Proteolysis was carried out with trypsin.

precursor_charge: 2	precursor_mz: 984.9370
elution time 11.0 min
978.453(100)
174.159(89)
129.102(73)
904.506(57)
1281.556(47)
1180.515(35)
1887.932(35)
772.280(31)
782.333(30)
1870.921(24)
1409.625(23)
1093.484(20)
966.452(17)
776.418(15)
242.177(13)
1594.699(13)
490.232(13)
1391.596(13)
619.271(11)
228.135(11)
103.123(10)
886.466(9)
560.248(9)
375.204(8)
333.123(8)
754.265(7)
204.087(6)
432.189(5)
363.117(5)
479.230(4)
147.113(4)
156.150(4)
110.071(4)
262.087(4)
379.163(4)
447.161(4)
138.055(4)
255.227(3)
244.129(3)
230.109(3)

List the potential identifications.
LNM[Oxidation]GQQTSDPVYEDAER 0.99

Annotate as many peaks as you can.
228.135 -> b2 | 262.087 -> internal-NM[Oxidation] | 333.123 -> internal-M[Oxidation]GQ | 375.204 -> y3 | 432.189 -> b4 | 490.232 -> y4 | 560.248 -> b5 | 619.271 -> y5 | 782.333 -> y6 | 978.453 -> y8 | 1093.484 -> y9 | 1180.515 -> y10 | 1281.556 -> y11 | 1391.596 -> y12-H2O | 1409.625 -> y12 | 1594.699 -> b14

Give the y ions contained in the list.
y3, y4, y5, y6, y8, y9, y10, y11 and y12.

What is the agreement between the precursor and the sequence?
Theoretical m/z 984.9338; mass error +3.2 ppm.

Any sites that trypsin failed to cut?
No missed cleavages.

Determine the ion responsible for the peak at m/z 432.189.
m/z: 432.189 | Ion: b4 | Description: the first 4 residues (LNMG), charge 1+